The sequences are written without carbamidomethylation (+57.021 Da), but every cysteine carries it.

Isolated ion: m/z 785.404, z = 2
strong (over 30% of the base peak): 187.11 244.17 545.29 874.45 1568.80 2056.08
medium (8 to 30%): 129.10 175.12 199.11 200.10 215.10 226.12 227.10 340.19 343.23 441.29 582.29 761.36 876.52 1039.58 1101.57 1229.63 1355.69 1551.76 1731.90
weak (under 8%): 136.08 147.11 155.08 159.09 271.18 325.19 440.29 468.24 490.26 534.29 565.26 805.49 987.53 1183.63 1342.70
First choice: DVGDGSYAVTYVVPK
Chance of being right: 90%
Mods: none
Chemical formula: C71H108N16O24
Calculated mass: 1568.7722 Da
Bond coverage: 7 of 14
Precursor neutral mass: 1568.793 Da
Interpreted peaks: y1-H2O (129.10) | imm. Y (136.08) | y1 (147.11) | a2 (187.11) | b2 (215.10) | y2 (244.17) | y3 (343.23) | y8 (876.52) | y9 (1039.58) | y11 (1183.63) | y13 (1355.69)

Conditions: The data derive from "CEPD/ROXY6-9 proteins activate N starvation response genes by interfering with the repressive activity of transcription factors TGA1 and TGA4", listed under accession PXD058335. Sample: Arabidopsis thaliana. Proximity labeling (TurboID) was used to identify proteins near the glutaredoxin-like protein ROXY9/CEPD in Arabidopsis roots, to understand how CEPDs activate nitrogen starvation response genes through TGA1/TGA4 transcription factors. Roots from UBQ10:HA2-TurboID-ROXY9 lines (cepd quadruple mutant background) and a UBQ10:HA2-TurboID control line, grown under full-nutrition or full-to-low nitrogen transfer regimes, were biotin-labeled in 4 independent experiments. Proteins were proteolysed with trypsin. Spectra were acquired on Q Exactive HF. The peak lists were processed by MaxQuant, which moves fragments of known charge to their 1+ m/z.